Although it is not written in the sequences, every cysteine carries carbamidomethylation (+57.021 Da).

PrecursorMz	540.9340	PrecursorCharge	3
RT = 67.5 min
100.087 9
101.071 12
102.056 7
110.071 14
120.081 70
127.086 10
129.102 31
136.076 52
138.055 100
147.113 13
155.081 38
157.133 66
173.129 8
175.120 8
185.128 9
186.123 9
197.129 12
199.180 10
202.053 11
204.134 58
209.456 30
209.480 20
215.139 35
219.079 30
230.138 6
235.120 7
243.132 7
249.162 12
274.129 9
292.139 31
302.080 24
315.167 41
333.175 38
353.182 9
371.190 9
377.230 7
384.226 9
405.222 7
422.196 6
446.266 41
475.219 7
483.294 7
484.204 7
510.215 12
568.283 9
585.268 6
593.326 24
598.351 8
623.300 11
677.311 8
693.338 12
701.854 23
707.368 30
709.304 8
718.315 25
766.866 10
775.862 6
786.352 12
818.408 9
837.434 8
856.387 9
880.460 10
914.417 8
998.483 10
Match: AM[Oxidation]GPHLYQNFIEGK (high, 99%)
Monoisotopic mass: 1619.7766 Da
Intensity explained: 58%
Backbone bonds with an ion: 10 of 13
From protein: Glutamine synthetase (BSQ49_07685, A0A3Q8CEV0)
Position in protein: 411-424
Measured neutral mass: 1619.780 Da
Residues whose order the peaks leave open: A1-M2, G3-H5
Peaks accounted for: 101.07 -> imm. Q, 102.06 -> imm. E, 110.07 -> imm. H, 120.08 -> imm. F, 129.10 -> y1-H2O, 136.08 -> imm. Y, 147.11 -> y1, 155.08 -> b2-CH4SO, 186.12 -> y2-H2O, 204.13 -> y2, 215.14 -> internal IE-CO, 219.08 -> b2, 235.12 -> internal PH, 243.13 -> internal IE, 292.14 -> internal GPH, 315.17 -> y3-H2O, 333.18 -> y3, 405.22 -> internal GPHL, 446.27 -> y4, 510.22 -> b5, 593.33 -> y5, 623.30 -> b6, 693.34 -> y12-NH3++, 701.85 -> y12++, 707.37 -> y6, 766.87 -> y13-NH3++, 786.35 -> b7, 818.41 -> y7-NH3, 914.42 -> b8, 998.48 -> y8

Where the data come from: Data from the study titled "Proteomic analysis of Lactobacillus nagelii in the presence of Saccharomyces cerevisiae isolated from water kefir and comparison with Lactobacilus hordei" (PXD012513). Experimental condition: organism: Liquorilactobacillus hordei; strain: TMW 1.1822; material: whole culture cells; treatment: none (single culture); time: 10 hour; medium: water kefir medium. The proteins had been digested by trypsin. How were the spectra acquired? On Q Exactive HF, using HCD.